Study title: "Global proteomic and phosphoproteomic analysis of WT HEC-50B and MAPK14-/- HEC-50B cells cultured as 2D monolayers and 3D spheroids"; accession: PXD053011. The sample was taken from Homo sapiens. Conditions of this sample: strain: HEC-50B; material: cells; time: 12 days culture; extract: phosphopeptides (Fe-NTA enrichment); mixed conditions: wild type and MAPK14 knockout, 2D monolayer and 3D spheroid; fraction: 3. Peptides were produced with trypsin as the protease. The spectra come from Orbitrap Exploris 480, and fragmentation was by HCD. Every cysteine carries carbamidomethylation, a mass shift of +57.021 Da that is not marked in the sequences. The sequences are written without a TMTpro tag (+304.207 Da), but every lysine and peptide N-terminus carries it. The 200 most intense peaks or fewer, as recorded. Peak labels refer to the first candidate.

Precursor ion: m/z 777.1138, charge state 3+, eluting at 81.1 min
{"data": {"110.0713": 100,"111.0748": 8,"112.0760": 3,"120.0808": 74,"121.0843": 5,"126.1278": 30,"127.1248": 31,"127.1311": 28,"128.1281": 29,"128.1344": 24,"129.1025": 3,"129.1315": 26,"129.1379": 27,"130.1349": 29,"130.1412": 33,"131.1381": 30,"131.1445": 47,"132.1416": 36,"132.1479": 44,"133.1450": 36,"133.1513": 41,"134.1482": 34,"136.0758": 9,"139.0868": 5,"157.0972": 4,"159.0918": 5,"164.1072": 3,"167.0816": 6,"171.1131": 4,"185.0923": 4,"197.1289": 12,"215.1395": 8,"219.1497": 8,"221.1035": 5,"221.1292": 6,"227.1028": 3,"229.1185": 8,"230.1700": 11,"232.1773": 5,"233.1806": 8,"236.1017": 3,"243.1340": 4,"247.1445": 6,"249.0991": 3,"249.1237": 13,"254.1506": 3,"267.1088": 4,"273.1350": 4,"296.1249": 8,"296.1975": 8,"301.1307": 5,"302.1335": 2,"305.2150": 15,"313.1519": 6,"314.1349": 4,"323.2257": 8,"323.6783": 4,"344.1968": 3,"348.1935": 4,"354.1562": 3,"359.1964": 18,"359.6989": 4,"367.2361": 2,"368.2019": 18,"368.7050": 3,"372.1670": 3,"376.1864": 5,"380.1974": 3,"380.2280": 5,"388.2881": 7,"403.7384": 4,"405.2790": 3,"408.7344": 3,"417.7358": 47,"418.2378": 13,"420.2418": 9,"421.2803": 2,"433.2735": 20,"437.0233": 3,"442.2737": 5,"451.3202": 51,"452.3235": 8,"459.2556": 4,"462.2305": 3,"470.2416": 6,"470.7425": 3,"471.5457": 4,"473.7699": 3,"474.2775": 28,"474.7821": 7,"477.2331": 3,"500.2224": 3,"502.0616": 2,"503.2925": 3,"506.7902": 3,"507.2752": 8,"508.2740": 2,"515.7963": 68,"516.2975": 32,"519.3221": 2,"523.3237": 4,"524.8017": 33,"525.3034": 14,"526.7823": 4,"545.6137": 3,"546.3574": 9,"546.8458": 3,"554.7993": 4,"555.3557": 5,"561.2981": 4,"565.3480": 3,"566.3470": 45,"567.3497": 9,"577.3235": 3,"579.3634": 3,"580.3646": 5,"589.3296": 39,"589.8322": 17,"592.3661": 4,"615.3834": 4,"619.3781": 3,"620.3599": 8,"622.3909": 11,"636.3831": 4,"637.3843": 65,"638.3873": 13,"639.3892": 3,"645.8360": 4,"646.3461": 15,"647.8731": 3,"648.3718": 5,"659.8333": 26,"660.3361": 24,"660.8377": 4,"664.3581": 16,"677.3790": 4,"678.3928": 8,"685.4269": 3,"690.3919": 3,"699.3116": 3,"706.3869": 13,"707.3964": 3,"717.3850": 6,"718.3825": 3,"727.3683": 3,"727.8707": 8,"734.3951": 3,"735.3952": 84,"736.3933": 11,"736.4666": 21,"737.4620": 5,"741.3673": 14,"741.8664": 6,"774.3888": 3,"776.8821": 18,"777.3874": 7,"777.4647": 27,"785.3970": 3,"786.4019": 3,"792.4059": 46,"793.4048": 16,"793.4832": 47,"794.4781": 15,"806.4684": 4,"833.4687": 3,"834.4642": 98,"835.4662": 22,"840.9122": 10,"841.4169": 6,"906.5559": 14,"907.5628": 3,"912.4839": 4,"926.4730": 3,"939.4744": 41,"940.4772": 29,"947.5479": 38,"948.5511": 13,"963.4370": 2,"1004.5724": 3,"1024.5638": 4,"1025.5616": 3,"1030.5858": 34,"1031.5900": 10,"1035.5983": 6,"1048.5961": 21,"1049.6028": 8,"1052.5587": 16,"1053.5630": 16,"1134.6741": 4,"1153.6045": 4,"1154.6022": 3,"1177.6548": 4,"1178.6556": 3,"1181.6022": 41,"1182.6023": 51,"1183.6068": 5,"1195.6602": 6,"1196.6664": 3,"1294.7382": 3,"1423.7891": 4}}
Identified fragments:
- F immonium, 120.0808
- F immonium isotope, 121.0843
- reporter ion, 126.1278
- reporter ion, 127.1248
- reporter ion, 127.1311
- reporter ion, 128.1281
- reporter ion, 128.1344
- int. GV-CO, 129.1025
- reporter ion, 129.1315
- reporter ion, 129.1379
- reporter ion, 130.1349
- reporter ion, 130.1412
- reporter ion, 131.1381
- reporter ion, 131.1445
- reporter ion, 132.1416
- reporter ion, 132.1479
- reporter ion, 133.1450
- reporter ion, 133.1513
- reporter ion, 134.1482
- int. GV, 157.0972
- int. AV, 171.1131
- int. IT-H2O, 197.1289
- int. IT, 215.1395
- int. FV-CO, 219.1497
- int. TF-CO, 221.1292
- int. VE, 229.1185
- int. EI, 243.1340
- int. FV, 247.1445
- int. TF, 249.1237
- whole tag, 305.2150
- int. TFV, 348.1935
- int. FVE, 376.1864
- a1+, 405.2790
- b1+, 433.2735
- y1+, 451.3202
- y1+ isotope, 452.3235
- int. TFVE, 477.2331
- y2+, 566.3470
- y2+ isotope, 567.3497
- b3+, 577.3235
- y3-H2O+, 619.3781
- y3-NH3+, 620.3599
- y3+, 637.3843
- y3+ isotope, 638.3873
- y3+ 2nd isotope, 639.3892
- b4-H2O+, 646.3461
- b4+, 664.3581
- a5+, 707.3964
- b5-H2O+, 717.3850
- b5-H2O+ isotope, 718.3825
- b5+, 735.3952
- b5+ isotope, 736.3933
- a6+, 806.4684
- b6+, 834.4642
- b6+ isotope, 835.4662
- y6+, 906.5559
- y6+ isotope, 907.5628
- b7+, 947.5479
- b7+ isotope, 948.5511
- b8-H2O+, 1030.5858
- b8-H2O+ isotope, 1031.5900
- y7+, 1035.5983
- b8+, 1048.5961
- b8+ isotope, 1049.6028
- y8+, 1134.6741
- b9-H2O+, 1177.6548
- b9-H2O+ isotope, 1178.6556
- b9+, 1195.6602
- b9+ isotope, 1196.6664
- b10+, 1294.7382
Assignment: QSGSAVITFVEIGVADK (high, 99%)
Mods: only the fixed ones | Formula: C92[13C]14H175N21[15N]4O32 | Calculated mass: 2328.3186 Da | Mass error: +0.4 ppm | Share of listed intensity explained: 51% | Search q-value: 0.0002 | Source protein: N-myc-interactor (NMI, Q13287) | Residues: 199-215 | Measured neutral mass: 2328.320 Da | Order not shown by the fragments: S2-G3, I12-V14